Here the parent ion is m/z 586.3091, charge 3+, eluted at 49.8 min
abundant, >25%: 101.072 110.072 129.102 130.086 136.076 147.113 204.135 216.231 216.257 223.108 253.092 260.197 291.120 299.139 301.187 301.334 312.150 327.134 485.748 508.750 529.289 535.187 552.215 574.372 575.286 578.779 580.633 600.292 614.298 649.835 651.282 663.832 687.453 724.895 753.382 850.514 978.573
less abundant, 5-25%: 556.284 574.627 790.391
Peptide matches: {"GNHDGAVQQYIRTIGK": "firm, 99%"}
Modifications: none
Chemical formula: C75H121N25O24
Matched intensity: 49%
Bond coverage: 10 of 15
From protein: Vacuolar protein sorting-associated protein 11 homolog (Vps11, Q91W86)
Measured neutral mass: 1755.905 Da
Order not shown by the fragments: G1-N2, D4-A6, R12-I14
Interpreted peaks:
y1 147.113
immonium H 110.072
y1-18 129.102
y7 850.514
y2 204.135
immonium Y 136.076
immonium Q 101.072
y1-17 130.086
b6 552.215
y8 978.573
y6 687.453
b7 651.282
p-17^3 580.633
y14^3 529.289
y13^2 724.895
b3-18 291.120
b6-17 535.187
y5 574.372

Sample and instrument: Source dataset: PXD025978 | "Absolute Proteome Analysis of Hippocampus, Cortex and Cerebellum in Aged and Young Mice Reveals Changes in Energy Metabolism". This sample is of Mus musculus origin. Experimental condition: strain: C57BL/10J; extract: SDS lysate, MED FASP LysC and trypsin digest. Digested with trypsin. The spectra come from Q Exactive HF, and fragmentation was by HCD.